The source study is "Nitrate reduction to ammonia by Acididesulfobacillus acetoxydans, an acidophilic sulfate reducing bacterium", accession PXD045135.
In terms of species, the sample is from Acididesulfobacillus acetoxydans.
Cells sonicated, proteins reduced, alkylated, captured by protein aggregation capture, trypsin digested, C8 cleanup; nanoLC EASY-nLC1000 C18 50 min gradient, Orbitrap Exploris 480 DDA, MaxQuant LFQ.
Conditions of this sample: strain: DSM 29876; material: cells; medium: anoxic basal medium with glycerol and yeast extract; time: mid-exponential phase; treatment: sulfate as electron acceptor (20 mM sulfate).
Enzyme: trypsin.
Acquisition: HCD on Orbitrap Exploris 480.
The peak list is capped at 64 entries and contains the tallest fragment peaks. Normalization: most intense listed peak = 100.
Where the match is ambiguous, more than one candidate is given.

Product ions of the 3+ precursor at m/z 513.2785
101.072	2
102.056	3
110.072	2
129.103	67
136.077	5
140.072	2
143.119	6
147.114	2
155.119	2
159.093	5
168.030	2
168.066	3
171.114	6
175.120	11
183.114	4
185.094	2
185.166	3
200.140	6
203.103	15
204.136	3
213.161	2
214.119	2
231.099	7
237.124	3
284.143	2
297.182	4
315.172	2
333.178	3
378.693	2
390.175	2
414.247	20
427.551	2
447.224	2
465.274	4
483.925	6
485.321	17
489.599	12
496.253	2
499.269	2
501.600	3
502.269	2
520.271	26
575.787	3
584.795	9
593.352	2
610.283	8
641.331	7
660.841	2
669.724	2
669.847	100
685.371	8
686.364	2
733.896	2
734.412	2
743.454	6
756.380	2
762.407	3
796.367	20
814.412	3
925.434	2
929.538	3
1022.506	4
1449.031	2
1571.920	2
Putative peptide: AKGLEPYADRYVR
Assignment confidence: very strong
Mods: none | Calculated monoisotopic mass: 1536.8049 Da | Cleavages seen: 7 of 12 | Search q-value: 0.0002 | Protein: Lysine--tRNA ligase (lysS, A0A8S0W1U6) | Protein positions: 20-32 | Stretches of unproven order: P6-D9, R10-V12
Peak labels: 102.06 is imm. E | 136.08 is imm. Y | 175.12 is y1 | 183.11 is b2-NH3 | 200.14 is b2 | 297.18 is y4(2+) | 489.60 is y12(3+) | 520.27 is y8(2+) | 575.79 is y9-H2O(2+) | 584.80 is y9(2+) | 593.35 is y4 | 641.33 is y10(2+) | 660.84 is y11-H2O(2+) | 669.85 is y11(2+) | 733.90 is y12(2+) | 1022.51 is y8-NH3
Further peaks fit a co-eluting peptide: TEWYNEGK, 2+, precursor 513.73. Ions: 147.11 is y1 | 204.14 is y2 | 231.10 is b2 | 333.18 is y3 | 447.22 is y4 | 610.28 is y5 | 796.37 is y6